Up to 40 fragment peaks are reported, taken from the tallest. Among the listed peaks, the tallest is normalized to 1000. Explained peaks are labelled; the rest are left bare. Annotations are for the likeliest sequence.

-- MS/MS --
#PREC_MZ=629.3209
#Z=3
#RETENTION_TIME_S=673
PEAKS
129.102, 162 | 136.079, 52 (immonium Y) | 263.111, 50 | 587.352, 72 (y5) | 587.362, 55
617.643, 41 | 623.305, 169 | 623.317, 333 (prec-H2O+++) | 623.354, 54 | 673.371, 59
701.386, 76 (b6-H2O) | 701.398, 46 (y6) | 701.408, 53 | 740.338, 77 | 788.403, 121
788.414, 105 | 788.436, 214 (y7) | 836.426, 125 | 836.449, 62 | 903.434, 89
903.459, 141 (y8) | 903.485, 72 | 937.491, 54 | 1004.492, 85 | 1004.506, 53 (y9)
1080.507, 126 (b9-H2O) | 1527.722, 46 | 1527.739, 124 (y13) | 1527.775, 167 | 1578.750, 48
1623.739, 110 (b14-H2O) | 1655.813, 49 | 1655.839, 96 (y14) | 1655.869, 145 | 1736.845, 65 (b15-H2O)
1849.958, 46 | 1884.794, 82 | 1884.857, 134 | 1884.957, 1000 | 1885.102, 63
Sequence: ETKGRFYTDSNGREIL (0.90)
Modifications: none
Formula: C81H128N24O28
Share of listed intensity explained: 32%
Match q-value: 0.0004
Protein: Lysosomal alpha-mannosidase (MAN2B1, O00754)
Location: 738-753
Order not fixed by the main ion series: E1-T2, G4-Y7, G12-L16

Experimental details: The biological source of the sample is Homo sapiens. Recorded for this sample: run type: fraction series; strain: IHW09090; material: HLA-homozygous B lymphoblastoid cells; medium: RPMI with 15% fetal bovine serum and sodium pyruvate; extract: HLA-DQ-bound peptides (SPVL3 antibody affinity eluate); fraction: RP-HPLC fraction 20. Peptides analyzed as is, no protease digest. The instrument used was TripleTOF 5600.